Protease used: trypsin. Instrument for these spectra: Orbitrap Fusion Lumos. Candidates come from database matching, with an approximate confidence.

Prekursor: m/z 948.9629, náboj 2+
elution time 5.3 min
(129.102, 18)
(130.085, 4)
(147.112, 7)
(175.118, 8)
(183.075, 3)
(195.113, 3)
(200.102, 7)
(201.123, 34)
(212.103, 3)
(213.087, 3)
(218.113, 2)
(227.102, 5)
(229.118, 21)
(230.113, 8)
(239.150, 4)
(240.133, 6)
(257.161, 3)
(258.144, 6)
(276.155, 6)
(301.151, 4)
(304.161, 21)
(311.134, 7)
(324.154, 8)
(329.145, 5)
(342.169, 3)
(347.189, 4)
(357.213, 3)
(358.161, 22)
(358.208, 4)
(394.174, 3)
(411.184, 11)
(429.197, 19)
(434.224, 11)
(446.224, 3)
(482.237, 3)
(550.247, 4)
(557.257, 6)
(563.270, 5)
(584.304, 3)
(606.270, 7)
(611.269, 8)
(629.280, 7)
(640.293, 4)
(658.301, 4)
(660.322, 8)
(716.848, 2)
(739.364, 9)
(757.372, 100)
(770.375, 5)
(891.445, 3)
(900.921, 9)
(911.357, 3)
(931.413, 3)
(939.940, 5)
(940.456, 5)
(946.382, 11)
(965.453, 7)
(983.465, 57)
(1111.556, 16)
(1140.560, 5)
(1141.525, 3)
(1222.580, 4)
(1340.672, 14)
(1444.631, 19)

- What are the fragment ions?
  y1 at 147.112, y2 at 276.155, y3 at 347.189, y4 at 434.224, y5 at 563.270, y6 at 660.322, y7 at 757.372, y9 at 983.465, y10 at 1111.556, y12 at 1340.672, y14^2 at 770.375, y16^2 at 891.445, b2 at 229.118, b3 at 358.161, b4 at 429.197, b5 at 557.257, b6 at 658.301, b10 at 1140.560, y1-H2O at 129.102, y1-NH3 at 130.085, y2-H2O at 258.144, y7-H2O at 739.364, y9-H2O at 965.453, y11-NH3 at 1222.580, b4-H2O at 411.184, b6-H2O at 640.293, a2 at 201.123, prec-H2O^2 at 939.940, prec-NH3^2 at 940.456, int. PP at 195.113, int. AQ at 200.102, int. QT-H2O at 212.103, int. PE at 227.102, int. QT at 230.113, int. QK at 257.161, int. AQT at 301.151, int. EAQ-H2O at 311.134, int. PEP at 324.154, int. EAQ at 329.145, int. TQK at 358.208, int. PEPPE at 550.247, int. PPESAE at 611.269

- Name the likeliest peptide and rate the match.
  {"DIEAQTQKPEPPESAEK": "99%"}

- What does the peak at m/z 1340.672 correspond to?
  m/z 1340.672, ion y12, the last 12 residues (TQKPEPPESAEK), charge 1+.

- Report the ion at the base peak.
  m/z 757.372 = y7; the last 7 residues (PPESAEK), charge 1+.